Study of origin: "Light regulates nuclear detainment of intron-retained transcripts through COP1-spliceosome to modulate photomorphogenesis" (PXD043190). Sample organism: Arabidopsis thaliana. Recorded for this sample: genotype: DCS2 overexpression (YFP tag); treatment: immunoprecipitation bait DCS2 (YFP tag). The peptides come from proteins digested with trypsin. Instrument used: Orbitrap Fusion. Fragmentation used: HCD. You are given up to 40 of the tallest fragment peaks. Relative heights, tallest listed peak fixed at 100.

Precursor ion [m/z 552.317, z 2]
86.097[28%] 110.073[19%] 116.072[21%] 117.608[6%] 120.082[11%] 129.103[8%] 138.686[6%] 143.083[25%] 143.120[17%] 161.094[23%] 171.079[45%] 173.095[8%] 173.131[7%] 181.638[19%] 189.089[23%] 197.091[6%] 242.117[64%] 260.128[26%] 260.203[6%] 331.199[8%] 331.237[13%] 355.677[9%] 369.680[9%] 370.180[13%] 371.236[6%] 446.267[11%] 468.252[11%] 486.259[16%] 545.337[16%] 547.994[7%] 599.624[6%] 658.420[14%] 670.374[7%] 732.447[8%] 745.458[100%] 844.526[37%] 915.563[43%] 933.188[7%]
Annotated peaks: {"260.203": "y(2)", "331.237": "y(3)", "446.267": "y(4)", "545.337": "y(5)", "658.420": "y(6)", "745.458": "y(7)", "844.526": "y(8)", "915.563": "y(9)", "189.089": "b(2)", "260.128": "b(3)", "129.103": "y(1)-H2O", "171.079": "b(2)-H2O", "242.117": "b(3)-H2O", "161.094": "a(2)", "173.095": "TA internal", "371.236": "AVSI internal", "86.097": "imm L/I"}
Possible peptides:
#1 STAVSIVDAIK: 99%
Mods: none
Theoretical neutral mass: 1102.6234 Da
Matched intensity: 66%
Bond coverage: 8 of 10
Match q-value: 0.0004
Stretches of unproven order: S1-T2, I10-K11